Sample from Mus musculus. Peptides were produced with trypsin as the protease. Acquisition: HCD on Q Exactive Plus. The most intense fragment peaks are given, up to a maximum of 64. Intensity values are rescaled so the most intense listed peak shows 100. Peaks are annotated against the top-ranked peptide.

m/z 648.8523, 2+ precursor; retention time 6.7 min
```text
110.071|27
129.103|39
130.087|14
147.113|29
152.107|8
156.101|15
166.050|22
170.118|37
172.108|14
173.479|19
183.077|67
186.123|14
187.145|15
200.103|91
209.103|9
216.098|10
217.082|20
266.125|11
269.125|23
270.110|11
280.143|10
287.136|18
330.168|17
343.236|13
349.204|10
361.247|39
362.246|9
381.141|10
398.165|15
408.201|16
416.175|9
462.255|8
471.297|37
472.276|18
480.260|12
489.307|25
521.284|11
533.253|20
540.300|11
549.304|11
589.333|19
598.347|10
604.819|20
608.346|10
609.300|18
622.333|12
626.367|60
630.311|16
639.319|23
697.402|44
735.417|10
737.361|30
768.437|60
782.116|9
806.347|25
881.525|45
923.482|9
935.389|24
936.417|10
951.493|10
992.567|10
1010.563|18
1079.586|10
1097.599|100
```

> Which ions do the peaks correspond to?
110.071 (H immonium); 129.103 (y1-H2O); 130.087 (y1-NH3); 147.113 (y1); 172.108 (a2); 183.077 (b2-NH3); 200.103 (b2); 209.103 (internal-AH); 216.098 (internal-QS); 217.082 (internal-SE); 266.125 (internal-HQ); 269.125 (b3-H2O); 270.110 (b3-NH3); 280.143 (internal-AAH); 287.136 (b3); 330.168 (internal-SEL); 343.236 (y2-H2O); 349.204 (y5++); 361.247 (y2); 398.165 (b4-H2O); 408.201 (internal-AAHQ); 416.175 (b4); 471.297 (y3-H2O); 472.276 (y3-NH3); 480.260 (internal-HQK(hib)); 489.307 (y3); 540.300 (y9-H2O++); 549.304 (y9++); 604.819 (y10-NH3++); 626.367 (y4); 697.402 (y5); 768.437 (y6); 881.525 (y7); 992.567 (y8-H2O); 1010.563 (y8); 1079.586 (y9-H2O); 1097.599 (y9)

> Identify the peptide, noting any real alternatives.
1. AQSELAAHQK(hib)K	high

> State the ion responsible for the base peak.
The ion observed at m/z 1097.599 is y9. It represents the last 9 residues (SELAAHQKK), charge 1+.